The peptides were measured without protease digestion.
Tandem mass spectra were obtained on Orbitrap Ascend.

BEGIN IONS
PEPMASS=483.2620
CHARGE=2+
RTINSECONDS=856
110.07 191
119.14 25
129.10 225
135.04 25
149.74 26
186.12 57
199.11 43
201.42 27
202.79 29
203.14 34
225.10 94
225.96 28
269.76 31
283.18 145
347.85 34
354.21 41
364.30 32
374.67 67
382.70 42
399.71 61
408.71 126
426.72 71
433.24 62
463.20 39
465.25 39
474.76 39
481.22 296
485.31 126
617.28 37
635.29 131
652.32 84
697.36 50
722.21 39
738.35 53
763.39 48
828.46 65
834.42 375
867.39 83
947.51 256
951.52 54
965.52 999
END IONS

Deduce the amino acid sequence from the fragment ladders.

In neutral form, the 2+ precursor at m/z 483.2620 has a mass of 964.509 Da.

y series, read from the C-terminus, beginning at water plus a proton (19.018):
y2 203.14: +184.12 = perhaps A + L/I (order unknown)
y(n) 485.31: +282.17 = a gap of unknown composition
y(n) 828.46: +343.15 = a gap of unknown composition
MH+ minus the last y ion: 137.06 = H

b ions, from the N-terminus, starting at a proton (1.007):
b2 225.10: +224.09 = perhaps H + S (order unknown)
b4 481.22: +256.12 = perhaps Q + Q
b6 635.29: +154.07 = perhaps G + P (order unknown)
b7 763.39: +128.10 = K
b8 834.42: +71.03 = A
What remains between the final b ion and the whole peptide (MH+, less water)? 113.09 = L/I

From b 225.10, y 828.46 and the neutral mass: 87.04 = S

Combined: HS[256.12][154.07]KAL. These steps give only the mass of each gap. Mass does not tell L from I, so L stands for either.

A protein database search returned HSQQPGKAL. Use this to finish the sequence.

The gap of 256.12 is QQ, calculated 256.117.
The gap of 154.07 is PG, calculated 154.074.
The whole peptide comes to 964.509 Da, against 964.509 measured.

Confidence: confident, 99%
Assignments: 110.07 (immonium H); 203.14 (y2+); 225.10 (b2+); 283.18 (int PGK); 354.21 (int PGKA); 408.71 (b8-H2O++); 463.20 (b4-H2O+); 481.22 (b4+); 485.31 (y5+); 617.28 (b6-H2O+); 635.29 (b6+); 763.39 (b7+); 828.46 (y8+); 834.42 (b8+); 965.52 (prec+)